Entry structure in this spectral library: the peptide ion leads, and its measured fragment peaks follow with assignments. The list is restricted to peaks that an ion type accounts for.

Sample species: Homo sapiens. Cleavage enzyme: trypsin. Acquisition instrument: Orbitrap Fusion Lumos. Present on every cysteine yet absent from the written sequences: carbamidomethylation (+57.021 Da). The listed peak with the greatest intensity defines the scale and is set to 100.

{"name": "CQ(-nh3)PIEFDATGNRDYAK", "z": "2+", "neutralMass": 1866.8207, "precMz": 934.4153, "moz": [183.149,211.143,218.149,272.069,340.186,341.125,369.122,381.213,454.212,482.206,602.281,611.249,693.818,798.883,823.406,924.450,978.462,995.490,1093.491,1110.516,1239.562,1240.549,1257.583,1368.615,1369.619,1386.623,1487.624,1488.625,1499.712], "i": [100,25,13,25,66,11,76,14,41,40,11,15,12,29,25,34,10,79,11,76,11,19,89,16,17,66,13,16,11], "assignment": ["int PI-CO","int PI","y2","b2","int PIE","a3","b3","y3","y8-NH3^2","b4","int PIEFD","b5","y12^2","y14^2","y7","y8","y9-NH3","y9","y10-NH3","y10","y11-H2O","y11-NH3","y11","y12-H2O","y12-H2O M+1","y12","b13","b13 M+1","y13"]}
Estimated confidence: 90%